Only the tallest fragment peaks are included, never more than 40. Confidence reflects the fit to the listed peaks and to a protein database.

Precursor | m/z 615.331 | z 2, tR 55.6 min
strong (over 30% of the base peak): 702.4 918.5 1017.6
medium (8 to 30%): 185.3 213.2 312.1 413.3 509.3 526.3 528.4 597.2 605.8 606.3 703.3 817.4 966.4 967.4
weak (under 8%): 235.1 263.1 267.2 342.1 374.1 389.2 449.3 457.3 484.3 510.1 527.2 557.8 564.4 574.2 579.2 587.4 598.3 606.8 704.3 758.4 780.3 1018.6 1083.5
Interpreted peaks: {"y3 +IEK": 389.2, "y6 +PDT": 702.4, "y7 +D": 817.4, "y8 +T": 918.5, "y9 +V": 1017.6, "y9++": 509.3, "b2 +IV": 213.2, "b3 +V": 312.1, "b4 +T": 413.3, "b5 +D": 528.4, "b10": 1083.5, "y5-H2O": 587.4, "a2": 185.3, "precursor-H2O++": 606.3, "y6 isotope": 703.3, "y9 isotope": 1018.6}
Top hit: IVVTDPDTIEK
Confidence in the match: very high
Alternative assignments: n/a
Chemical formula: C54H92N12O20
Calculated monoisotopic mass: 1228.6551 Da
Matched intensity: 73%
Bond coverage: 6 of 10
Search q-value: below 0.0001
Protein's organism: Prymnesium parvum
Observed mass: 1228.647 Da
Stretches of unproven order: I1-V2, P6-T8, I9-E10

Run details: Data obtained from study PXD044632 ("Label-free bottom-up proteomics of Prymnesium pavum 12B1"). organism=Prymnesium parvum. Sample conditions: strain: 12B1; material: lyophilized cell pellet; extract: tryptic peptides (urea/SDS lysate). The protein sample was treated with trypsin for digestion. The instrument was Orbitrap Fusion, and the fragmentation method was CID. MS2 resolution: low (0.5 m/z tolerance).